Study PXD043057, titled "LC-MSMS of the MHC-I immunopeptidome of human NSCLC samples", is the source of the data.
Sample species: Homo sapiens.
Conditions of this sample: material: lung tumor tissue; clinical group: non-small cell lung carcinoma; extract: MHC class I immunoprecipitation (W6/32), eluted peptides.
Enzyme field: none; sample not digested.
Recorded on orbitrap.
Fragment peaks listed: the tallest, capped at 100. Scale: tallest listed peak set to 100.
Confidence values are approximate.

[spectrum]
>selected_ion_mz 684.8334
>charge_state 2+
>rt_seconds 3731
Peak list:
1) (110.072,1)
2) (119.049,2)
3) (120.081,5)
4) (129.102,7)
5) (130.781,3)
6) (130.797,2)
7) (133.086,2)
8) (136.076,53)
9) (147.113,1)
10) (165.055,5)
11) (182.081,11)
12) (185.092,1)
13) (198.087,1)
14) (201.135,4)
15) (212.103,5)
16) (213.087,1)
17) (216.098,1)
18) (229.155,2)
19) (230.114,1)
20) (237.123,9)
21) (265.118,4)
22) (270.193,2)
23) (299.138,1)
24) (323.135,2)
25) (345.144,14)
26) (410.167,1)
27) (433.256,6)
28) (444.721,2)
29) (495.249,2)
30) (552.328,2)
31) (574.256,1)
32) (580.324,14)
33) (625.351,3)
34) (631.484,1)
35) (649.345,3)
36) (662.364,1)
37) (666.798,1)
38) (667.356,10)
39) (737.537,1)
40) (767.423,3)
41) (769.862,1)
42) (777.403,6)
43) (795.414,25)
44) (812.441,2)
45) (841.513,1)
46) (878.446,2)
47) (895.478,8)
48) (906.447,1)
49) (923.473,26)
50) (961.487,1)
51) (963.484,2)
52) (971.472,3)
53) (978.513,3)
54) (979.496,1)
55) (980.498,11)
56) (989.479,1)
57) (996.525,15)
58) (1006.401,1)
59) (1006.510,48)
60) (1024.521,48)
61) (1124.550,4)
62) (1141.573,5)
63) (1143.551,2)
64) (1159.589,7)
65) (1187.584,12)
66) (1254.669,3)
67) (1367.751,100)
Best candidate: RLYFSQQTYY, 0.99
Modifications: none; Monoisotopic mass: 1367.6510 Da; Precursor error: +0.9 ppm; Matched intensity: 64%; Bonds covered: 8 of 9; From protein: ATP-binding cassette sub-family D member 1 (ABCD1, P33897); Location: 172-181
Fragment annotation:
- 120.081: F immonium
- 136.076: Y immonium
- 182.081: y1
- 198.087: SQ-H2O internal
- 212.103: QT-H2O internal
- 216.098: SQ internal
- 230.114: QT internal
- 237.123: TY-CO internal
- 265.118: TY internal
- 270.193: b2
- 345.144: y2
- 433.256: b3
- 552.328: a4
- 574.256: y4
- 580.324: b4
- 649.345: b5-H2O
- 667.356: b5
- 767.423: a6
- 777.403: b6-H2O
- 795.414: b6
- 895.478: a7
- 906.447: b7-NH3
- 923.473: b7
- 996.525: a8
- 1006.510: b8-H2O
- 1024.521: b8
- 1159.589: a9
- 1187.584: b9